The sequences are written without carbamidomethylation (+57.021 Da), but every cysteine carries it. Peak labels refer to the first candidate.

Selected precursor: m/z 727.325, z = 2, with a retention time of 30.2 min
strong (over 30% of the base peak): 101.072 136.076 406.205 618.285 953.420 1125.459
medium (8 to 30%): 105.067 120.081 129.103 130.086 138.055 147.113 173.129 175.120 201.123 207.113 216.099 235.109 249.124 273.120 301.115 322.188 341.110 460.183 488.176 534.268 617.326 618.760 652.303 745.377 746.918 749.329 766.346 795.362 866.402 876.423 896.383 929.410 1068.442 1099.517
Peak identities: 175.120 [y1+] | 406.205 [y4+] | 618.285 [y6+] | 749.329 [y7+] | 896.383 [y8+] | 953.420 [y9+] | 1068.442 [y10+] | 1125.459 [y11+] | 201.123 [b2+] | 618.760 [y12-NH3++] | 173.129 [a2+] | 216.099 [internal SQ] | 273.120 [internal SQG] | 301.115 [internal QGN(deam)] | 101.072 [immonium Q] | 120.081 [immonium F]
Best match: ISQGN(deam)GFMPDGSSR
Assignment confidence: 99%
PTMs: deamidation on N5
Chemical formula: C59H92N18O23S
Calculated monoisotopic mass: 1452.6303 Da
Cleavages seen: 9 of 13
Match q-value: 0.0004
Neutral mass: 1452.635 Da
Order not shown by the fragments: I1-S2, P9-D10, G11-S13

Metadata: The proteins had been digested by trypsin. Acquired with HCD fragmentation.